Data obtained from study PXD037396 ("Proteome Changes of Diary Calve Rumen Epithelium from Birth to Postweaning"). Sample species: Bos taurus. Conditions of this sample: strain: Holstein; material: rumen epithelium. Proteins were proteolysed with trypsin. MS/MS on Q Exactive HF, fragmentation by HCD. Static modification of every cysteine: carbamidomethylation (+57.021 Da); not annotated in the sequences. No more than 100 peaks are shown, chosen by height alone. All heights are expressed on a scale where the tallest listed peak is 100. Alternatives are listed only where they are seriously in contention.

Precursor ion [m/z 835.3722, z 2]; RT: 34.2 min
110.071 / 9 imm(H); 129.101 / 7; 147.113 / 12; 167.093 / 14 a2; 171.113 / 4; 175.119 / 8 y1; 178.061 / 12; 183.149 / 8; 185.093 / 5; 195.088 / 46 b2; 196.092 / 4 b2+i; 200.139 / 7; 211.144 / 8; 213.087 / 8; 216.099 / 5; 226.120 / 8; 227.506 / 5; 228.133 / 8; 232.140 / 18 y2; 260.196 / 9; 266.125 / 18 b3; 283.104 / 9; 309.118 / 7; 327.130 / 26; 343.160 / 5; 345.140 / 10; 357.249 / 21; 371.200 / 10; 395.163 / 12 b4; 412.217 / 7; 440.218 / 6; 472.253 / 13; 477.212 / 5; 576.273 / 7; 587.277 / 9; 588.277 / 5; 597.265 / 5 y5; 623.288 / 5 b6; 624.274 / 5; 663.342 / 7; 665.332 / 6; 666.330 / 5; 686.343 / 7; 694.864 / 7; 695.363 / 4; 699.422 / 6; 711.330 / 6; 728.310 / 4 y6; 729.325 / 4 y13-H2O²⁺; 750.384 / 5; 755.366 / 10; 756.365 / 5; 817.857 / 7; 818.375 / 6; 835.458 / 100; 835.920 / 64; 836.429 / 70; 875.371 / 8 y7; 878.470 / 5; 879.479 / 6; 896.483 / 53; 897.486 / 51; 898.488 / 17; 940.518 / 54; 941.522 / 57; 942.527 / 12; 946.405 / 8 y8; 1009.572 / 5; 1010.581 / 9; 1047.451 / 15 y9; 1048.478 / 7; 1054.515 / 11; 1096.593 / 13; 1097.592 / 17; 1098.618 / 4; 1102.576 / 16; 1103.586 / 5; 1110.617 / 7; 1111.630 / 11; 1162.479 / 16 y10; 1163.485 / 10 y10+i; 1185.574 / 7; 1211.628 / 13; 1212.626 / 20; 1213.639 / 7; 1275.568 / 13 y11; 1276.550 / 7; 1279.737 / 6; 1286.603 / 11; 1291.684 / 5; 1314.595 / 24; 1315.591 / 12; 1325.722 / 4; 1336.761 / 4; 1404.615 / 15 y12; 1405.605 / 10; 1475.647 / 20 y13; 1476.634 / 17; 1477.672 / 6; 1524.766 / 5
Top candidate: GHAELDTAFMYSDGR (almost certain)
Modified residues: none; Taxon: Bos taurus; Neutral mass: 1668.730 Da; Residues the ladder does not order: G1-H2, Y11-D13
Further peaks fit a co-eluting peptide: TLDRPGDLGEMEPLK, charge 2, m/z 835.92; its peaks: 147.11 is y1; 260.20 is y2; 357.25 is y3; 755.37 is b7; 1054.52 is b10; 1314.60 is b12